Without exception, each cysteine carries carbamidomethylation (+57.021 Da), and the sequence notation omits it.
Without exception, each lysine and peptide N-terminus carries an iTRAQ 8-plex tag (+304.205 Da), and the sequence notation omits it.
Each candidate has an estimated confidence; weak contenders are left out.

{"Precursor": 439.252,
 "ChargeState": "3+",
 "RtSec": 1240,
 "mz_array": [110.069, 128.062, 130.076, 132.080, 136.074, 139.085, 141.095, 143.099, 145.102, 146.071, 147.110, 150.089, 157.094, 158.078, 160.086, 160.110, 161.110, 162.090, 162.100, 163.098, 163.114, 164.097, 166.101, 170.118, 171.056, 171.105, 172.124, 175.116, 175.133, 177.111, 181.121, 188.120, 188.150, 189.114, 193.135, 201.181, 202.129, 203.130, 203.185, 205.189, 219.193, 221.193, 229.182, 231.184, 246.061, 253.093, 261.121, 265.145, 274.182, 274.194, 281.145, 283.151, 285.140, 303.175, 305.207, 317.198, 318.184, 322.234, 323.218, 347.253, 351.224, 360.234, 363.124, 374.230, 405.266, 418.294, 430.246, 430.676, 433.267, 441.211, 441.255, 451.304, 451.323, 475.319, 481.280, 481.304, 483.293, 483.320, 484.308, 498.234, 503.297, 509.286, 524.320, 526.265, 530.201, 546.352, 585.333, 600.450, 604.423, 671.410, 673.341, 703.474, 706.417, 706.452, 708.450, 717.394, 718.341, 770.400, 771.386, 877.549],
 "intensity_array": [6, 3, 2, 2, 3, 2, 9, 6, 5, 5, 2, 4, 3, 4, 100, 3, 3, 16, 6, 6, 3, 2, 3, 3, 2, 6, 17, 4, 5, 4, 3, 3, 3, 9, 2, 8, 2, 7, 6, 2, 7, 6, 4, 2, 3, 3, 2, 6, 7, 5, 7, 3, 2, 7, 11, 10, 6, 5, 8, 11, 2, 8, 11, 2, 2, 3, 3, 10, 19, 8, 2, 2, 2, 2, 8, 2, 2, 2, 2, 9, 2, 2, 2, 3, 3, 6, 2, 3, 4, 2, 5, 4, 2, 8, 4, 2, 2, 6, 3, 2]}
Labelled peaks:
- y1 +R, 175.116
- y2 +V, 274.182
- y4 +HD, 526.265
- y5 +F, 673.341
- y6 +P, 770.400
- b1 +Q, 433.267
- b2 +I, 546.352
- a1, 405.266
- imm. H, 110.069
Best hit: QIPFHDVR
Conf.: 0.90
Not ruled out: none close
Formula: C53[13C]7H94N17[15N]O15
Monoisotopic mass: 1314.7351 Da
Protein: Fragile X messenger ribonucleoprotein 1 (Fmr1, P35922)
Location: 41-48
Precursor neutral mass: 1314.734 Da
Order not shown by the fragments: H5-D6

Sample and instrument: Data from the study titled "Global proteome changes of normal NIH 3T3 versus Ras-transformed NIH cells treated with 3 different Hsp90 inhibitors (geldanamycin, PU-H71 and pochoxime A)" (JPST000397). Sample from Mus musculus. Sample conditions: material: cultured fibroblast cells; time: 24 h treatment; medium: DMEM with 10% fetal bovine serum; mixed in run: normal NIH-3T3 and Ras-transformed NIH-3T3 cells treated with vehicle (DMSO), geldanamycin, PU-H71 or pochoxime A. Peptides were produced with trypsin as the protease. Instrument: TripleTOF 5600.